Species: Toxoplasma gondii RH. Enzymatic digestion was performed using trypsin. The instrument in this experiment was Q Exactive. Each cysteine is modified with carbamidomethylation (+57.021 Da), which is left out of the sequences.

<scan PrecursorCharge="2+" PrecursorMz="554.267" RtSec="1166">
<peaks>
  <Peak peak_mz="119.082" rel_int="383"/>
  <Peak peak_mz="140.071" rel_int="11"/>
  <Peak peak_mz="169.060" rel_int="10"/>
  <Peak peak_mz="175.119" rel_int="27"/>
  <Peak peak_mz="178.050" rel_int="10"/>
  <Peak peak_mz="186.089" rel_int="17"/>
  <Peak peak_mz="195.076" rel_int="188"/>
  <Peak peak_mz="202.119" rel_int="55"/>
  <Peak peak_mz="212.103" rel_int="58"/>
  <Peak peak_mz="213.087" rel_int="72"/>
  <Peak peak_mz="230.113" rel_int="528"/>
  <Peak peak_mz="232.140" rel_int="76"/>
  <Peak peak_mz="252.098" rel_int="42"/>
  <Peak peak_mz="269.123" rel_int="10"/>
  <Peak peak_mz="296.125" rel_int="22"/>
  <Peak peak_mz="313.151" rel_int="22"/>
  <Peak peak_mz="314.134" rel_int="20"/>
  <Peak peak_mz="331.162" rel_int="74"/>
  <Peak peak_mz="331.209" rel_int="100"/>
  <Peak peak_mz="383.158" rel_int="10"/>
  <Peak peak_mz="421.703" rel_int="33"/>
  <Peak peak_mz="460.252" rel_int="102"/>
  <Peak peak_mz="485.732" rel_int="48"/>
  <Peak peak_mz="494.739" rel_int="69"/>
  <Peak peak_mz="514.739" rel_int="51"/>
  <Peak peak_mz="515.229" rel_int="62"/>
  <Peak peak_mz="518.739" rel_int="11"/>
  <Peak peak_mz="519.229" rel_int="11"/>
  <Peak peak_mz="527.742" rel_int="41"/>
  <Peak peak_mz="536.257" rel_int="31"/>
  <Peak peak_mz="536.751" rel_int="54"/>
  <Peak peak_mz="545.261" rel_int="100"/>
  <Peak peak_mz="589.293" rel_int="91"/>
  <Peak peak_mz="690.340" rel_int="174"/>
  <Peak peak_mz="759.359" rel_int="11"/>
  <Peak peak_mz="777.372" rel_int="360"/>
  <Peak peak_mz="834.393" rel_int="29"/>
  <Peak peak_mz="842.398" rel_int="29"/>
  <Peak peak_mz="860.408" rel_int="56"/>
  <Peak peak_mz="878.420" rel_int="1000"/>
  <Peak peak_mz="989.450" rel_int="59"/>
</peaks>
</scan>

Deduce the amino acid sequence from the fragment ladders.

Precursor at m/z 554.267 and 2+, hence neutral mass 1106.519 Da.

With water plus a proton (19.018) as the starting point, the y ladder from the C-terminus reads:
y1 175.119: +156.101 = R
y2 232.140: +57.021 = G
y3 331.209: +99.069 = V
y4 460.252: +129.043 = E
y5 589.293: +129.041 = E
y6 690.340: +101.047 = T
y7 777.372: +87.032 = S
y8 878.420: +101.048 = T
Remaining mass between the last y ion and MH+: 229.11 = a gap that could be Q + T

b series (read from the N-terminus; start 1.007, a proton):
b2 230.113: +229.106 = a gap that could be Q + T
b3 331.162: +101.049 = T

Together the steps give [229.106]TSTEEVGR, with each open stretch written as its mass.

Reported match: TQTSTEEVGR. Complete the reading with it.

TQ accounts for the 229.106 gap (calc. 229.106).
Peptide mass: 1106.520 Da (calculated).

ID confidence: 0.99
Annotation: y1 (175.12); a2 (202.12); b2-H2O (212.10); b2-NH3 (213.09); b2 (230.11); y2 (232.14); b3-H2O (313.15); b3-NH3 (314.13); b3 (331.16); y3 (331.21); y4 (460.25); y9-H2O(2+) (494.74); parent-H2O(2+) (545.26); y5 (589.29); y6 (690.34); y7-H2O (759.36); y7 (777.37); y8-H2O (860.41); y8 (878.42); y9-NH3 (989.45)